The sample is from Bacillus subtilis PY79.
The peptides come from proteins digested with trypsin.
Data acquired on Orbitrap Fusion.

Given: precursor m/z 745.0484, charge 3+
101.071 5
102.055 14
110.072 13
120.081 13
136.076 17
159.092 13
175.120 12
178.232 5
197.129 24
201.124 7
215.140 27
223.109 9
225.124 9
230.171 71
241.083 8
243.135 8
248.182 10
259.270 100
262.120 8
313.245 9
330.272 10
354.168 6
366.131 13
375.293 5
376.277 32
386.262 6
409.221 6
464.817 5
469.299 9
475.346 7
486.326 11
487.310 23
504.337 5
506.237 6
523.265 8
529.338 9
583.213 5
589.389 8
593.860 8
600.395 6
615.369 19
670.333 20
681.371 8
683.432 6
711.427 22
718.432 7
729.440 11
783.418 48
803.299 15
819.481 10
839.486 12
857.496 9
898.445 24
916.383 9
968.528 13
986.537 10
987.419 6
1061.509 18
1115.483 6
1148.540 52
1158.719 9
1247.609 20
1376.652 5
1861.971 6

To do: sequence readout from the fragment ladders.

The neutral mass of the precursor (m/z 745.0484, 3+) is 2232.123 Da.

y ladder, read from the C-terminal end, beginning with water plus a proton (19.018):
y1 175.120: +156.102 = R
y3 409.221: +234.101 = a gap (could be A + Y, or F + S, or H + P, in either order)
y4 523.265: +114.044 = N
y5 670.333: +147.068 = F
y6 783.418: +113.085 = L/I
y7 898.445: +115.027 = D
y8 1061.509: +163.064 = Y
y9 1148.540: +87.031 = S
y10 1247.609: +99.069 = V
y11 1376.652: +129.043 = E
y13 1861.971: +485.319 = a gap (could be K(+229.16) + Q, in either order)
Delta (MH+ - last y): 371.16 = a gap of unknown composition

b ladder (N-terminus first), start = proton (1.007):
b2 243.135: +242.128 = a gap (could be E + L/I, in either order)
b4 729.440: +486.305 = a gap (could be E + K(+229.16), in either order)
b5 857.496: +128.056 = Q
b6 986.537: +129.041 = E

Across the two ladders, b 243.135 to the complement of y 1861.971: 129.03 = E
Across the two ladders, b 729.440 to the complement of y 1861.971: 357.27 = K(+229.16)

So far the sequence reads <gap 242.128>EK(tmt)QEVSYDLFN<gap 234.101>R, with masses in place of the unread parts. Each L may be isoleucine.

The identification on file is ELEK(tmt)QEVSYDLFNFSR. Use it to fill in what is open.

EL accounts for the 242.128 gap (calc. 242.127).
FS accounts for the 234.101 gap (calc. 234.100).
The peptide's calculated mass is 2232.127 Da.

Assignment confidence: confident, 99%
Ions assigned: whole tag at 230.171, y9 at 1148.540, y6 at 783.418, a2 at 215.140, y7 at 898.445, internal EK(tmt) at 487.310, b4-H2O at 711.427, y5 at 670.333, y10 at 1247.609, internal EK(tmt)Q at 615.369, y8 at 1061.509, immonium Y at 136.076, a1 at 102.055, b6-H2O at 968.528, internal SYD at 366.131, immonium F at 120.081, y1 at 175.120, b5-H2O at 839.486, b4 at 729.440, internal K(tmt)Q at 486.326, b6 at 986.537, internal EK(tmt)-H2O at 469.299, b2-H2O at 225.124, b5 at 857.496, internal FN at 262.120, y4 at 523.265, b2 at 243.135, b3-H2O at 354.168, internal LEK(tmt) at 600.395, y4-NH3 at 506.237, y13 at 1861.971, y3 at 409.221, y11 at 1376.652, immonium Q at 101.071